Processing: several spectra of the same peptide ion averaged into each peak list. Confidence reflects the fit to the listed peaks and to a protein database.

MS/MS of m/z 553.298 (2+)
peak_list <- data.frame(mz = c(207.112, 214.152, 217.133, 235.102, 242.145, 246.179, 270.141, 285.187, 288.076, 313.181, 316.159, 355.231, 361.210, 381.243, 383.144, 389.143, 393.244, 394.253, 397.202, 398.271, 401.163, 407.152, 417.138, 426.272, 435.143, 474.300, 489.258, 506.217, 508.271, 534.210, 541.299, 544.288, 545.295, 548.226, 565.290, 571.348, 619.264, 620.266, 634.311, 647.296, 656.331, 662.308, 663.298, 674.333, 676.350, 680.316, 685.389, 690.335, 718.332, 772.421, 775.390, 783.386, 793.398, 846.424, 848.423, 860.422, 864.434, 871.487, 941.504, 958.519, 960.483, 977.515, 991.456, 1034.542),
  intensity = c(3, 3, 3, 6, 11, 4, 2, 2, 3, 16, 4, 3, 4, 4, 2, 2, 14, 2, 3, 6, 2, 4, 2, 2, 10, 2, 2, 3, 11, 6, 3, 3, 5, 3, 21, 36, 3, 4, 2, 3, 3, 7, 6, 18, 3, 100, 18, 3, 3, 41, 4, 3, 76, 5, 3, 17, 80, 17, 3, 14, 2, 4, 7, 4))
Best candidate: AGIALN[Deamidated]GN[Deamidated]FVK, probability 0.99
Calculated monoisotopic mass: 1104.5815 Da; Matched intensity: 59%; Organism: Zea mays
Fragment assignments: 214.152 [a3]; 242.145 [b3]; 246.179 [y2]; 285.187 [a4]; 288.076 [internal N[Deamidated]GN[Deamidated]]; 313.181 [b4]; 355.231 [internal GIAL]; 393.244 [y3]; 394.253 [y3 M+1]; 397.202 [y7^2+]; 398.271 [a5]; 401.163 [internal LN[Deamidated]GN[Deamidated]]; 426.272 [b5]; 435.143 [internal N[Deamidated]GN[Deamidated]F]; 489.258 [y9^2+]; 508.271 [y4]; 541.299 [b6]; 544.288 [precursor-H2O^2+]; 565.290 [y5]; 663.298 [y6-NH3]; 680.316 [y6]; 793.398 [y7]; 864.434 [y8]; 960.483 [y9-NH3]; 977.515 [y9]; 1034.542 [y10]

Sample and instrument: Sample origin: Zea mays. The fragmentation method was CID.